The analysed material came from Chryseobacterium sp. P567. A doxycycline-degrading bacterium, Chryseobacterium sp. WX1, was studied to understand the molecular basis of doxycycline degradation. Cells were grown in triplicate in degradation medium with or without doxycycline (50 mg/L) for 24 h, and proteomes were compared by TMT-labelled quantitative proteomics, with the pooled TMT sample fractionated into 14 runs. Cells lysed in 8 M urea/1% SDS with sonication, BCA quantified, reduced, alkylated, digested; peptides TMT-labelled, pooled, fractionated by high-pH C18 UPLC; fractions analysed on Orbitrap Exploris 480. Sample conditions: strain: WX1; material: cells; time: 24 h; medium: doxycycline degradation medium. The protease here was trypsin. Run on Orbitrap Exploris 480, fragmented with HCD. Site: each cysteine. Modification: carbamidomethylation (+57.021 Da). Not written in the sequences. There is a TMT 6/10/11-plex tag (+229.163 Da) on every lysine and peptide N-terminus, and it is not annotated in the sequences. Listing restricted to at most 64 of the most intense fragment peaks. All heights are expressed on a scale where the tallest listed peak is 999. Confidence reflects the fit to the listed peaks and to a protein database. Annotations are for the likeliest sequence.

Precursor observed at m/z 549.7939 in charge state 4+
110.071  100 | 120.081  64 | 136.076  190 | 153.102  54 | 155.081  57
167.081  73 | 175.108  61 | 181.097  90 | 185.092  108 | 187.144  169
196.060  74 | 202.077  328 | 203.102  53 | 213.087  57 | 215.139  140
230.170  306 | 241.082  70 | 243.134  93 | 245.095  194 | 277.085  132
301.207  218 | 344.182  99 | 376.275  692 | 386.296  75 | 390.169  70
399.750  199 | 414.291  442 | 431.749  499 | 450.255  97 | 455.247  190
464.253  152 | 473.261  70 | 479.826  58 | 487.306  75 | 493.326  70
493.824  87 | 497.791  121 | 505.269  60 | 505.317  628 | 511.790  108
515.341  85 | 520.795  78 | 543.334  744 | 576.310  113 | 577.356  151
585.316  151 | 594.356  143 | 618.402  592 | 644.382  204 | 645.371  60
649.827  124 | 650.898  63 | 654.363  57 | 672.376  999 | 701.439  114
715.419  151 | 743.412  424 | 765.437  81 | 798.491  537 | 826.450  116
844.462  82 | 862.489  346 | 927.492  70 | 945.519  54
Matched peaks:
m/z 376.275: y(1)+
m/z 505.317: y(2)+
m/z 618.402: y(3)+
m/z 765.437: y(4)+
m/z 862.489: y(5)+
m/z 431.749: y(5)++
m/z 505.269: y(6)++
m/z 301.207: b(1)+
m/z 414.291: b(2)+
m/z 543.334: b(3)+
m/z 672.376: b(4)+
m/z 743.412: b(5)+
m/z 844.462: b(6)+
m/z 487.306: y(2)-H2O+
m/z 701.439: y(4)-CH4SO+
m/z 798.491: y(5)-CH4SO+
m/z 399.750: y(5)-CH4SO++
m/z 654.363: b(4)-H2O+
m/z 826.450: b(6)-H2O+
m/z 927.492: b(7)-H2O+
m/z 386.296: a(2)+
m/z 515.341: a(3)+
m/z 644.382: a(4)+
m/z 715.419: a(5)+
m/z 175.108: int TT-CO
m/z 185.092: int TT-H2O
m/z 187.144: int TL-CO
m/z 203.102: int TT
m/z 215.139: int TL
m/z 243.134: int IE
m/z 245.095: int M(ox)P
m/z 277.085: int EM(ox)
m/z 344.182: int TLE
m/z 390.169: int LEM(ox)
m/z 230.170: tag ion
Matches:
1. AIEEATTLEM(ox)PM(ox)LEK, 99%
Modifications: oxidation on M10 and oxidation on M12
Chemical formula: C89[13C]8H164N18[15N]2O32S2
Precursor mass error: -0.3 ppm
Explained intensity: 75%
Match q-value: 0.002
Observed mass: 2195.146 Da
Residues the ladder does not order: T7-E9